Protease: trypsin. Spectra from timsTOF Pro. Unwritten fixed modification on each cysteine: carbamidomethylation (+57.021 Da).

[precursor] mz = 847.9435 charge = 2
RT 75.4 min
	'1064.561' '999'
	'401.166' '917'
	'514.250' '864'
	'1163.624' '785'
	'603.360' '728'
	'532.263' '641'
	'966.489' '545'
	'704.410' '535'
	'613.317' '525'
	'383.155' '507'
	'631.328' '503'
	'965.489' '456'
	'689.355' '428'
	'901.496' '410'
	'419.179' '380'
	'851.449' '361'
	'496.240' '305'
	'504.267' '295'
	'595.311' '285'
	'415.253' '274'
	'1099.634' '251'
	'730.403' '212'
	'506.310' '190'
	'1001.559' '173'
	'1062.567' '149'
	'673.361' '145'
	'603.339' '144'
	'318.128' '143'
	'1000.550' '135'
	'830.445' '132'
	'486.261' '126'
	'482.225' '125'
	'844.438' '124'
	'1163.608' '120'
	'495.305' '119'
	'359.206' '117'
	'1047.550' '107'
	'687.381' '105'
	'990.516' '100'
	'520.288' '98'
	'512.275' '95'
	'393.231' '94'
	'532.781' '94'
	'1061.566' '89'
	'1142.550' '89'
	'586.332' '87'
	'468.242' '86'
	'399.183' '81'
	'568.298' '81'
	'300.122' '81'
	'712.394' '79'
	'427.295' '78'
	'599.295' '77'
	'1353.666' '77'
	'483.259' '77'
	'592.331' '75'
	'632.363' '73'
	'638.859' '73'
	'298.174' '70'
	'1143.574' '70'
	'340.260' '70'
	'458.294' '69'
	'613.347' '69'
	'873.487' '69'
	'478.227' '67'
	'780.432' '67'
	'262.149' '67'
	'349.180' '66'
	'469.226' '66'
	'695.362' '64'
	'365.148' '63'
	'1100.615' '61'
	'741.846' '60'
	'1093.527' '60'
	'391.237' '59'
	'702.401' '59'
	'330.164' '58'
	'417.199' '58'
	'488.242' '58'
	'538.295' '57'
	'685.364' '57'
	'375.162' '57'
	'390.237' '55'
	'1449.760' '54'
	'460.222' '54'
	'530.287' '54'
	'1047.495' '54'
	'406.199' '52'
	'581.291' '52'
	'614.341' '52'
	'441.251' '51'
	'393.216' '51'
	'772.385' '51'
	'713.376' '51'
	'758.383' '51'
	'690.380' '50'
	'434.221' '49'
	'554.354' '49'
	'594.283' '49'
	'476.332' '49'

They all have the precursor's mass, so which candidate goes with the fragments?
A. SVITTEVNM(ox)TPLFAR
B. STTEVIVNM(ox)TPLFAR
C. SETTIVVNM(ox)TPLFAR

Choose C, SETTIVVNM(ox)TPLFAR.

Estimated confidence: very high
Annotated peaks: b3-H2O = 300.122, b3 = 318.128, y3 = 393.231, b4-H2O = 401.166, int(TTIV) = 415.253, b4 = 419.179, int(VVNM(ox)) = 460.222, a5 = 504.267, y4 = 506.310, b5-H2O = 514.250, b5 = 532.263, y9++ = 532.781, y5-NH3 = 586.332, a6 = 603.339, y5 = 603.360, b6-H2O = 613.317, b6 = 631.328, y11++ = 638.859, y6-NH3 = 687.381, a7 = 702.401, y6 = 704.410, b7-H2O = 712.394, b7 = 730.403, b8 = 844.438, y7 = 851.449, y8-CH4SO = 901.496, y8 = 965.489, y8 M+1 = 966.489, y9-NH3 = 1047.550, y9 = 1064.561, y10-CH4SO = 1099.634, y10 = 1163.624